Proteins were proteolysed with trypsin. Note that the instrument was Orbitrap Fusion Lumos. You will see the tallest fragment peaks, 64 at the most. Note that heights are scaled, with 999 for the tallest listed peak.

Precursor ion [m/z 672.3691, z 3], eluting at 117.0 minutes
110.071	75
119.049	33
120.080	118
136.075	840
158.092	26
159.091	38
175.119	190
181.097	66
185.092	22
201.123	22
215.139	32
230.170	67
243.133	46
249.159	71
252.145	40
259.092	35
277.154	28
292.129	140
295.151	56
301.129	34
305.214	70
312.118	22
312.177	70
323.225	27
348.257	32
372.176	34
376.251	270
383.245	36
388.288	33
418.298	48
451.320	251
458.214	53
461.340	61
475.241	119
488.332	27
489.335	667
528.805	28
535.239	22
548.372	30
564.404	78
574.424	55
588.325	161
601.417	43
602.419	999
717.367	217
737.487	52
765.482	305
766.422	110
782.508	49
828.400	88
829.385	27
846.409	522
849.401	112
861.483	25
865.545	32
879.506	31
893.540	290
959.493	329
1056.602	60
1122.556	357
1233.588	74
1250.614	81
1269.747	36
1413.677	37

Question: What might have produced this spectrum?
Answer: [TMTpro]-AIIYQYIEEIYHR
Certainty: 0.99

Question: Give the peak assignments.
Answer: imm(H) at 110.071; imm(Y) at 136.075; y1-NH3 at 158.092; y1 at 175.119; int. IE-CO at 215.139; int. IE at 243.133; int. IY-CO at 249.159; int. EE at 259.092; int. IY at 277.154; int. YQ at 292.129; y2-NH3 at 295.151; int. YH at 301.129; intact tag at 305.214; y2 at 312.177; a1 at 348.257; int. IEE at 372.176; b1 at 376.251; y3-NH3 at 458.214; a2 at 461.340; y3 at 475.241; b2 at 489.335; int. YIEE at 535.239; a3 at 574.424; y4 at 588.325; b3 at 602.419; y5 at 717.367; a4 at 737.487; b4 at 765.482; y6-H2O at 828.400; y6-NH3 at 829.385; y6 at 846.409; a5 at 865.545; b5 at 893.540; y7 at 959.493; b6 at 1056.602; y8 at 1122.556; y9-NH3 at 1233.588; y9 at 1250.614; y10 at 1413.677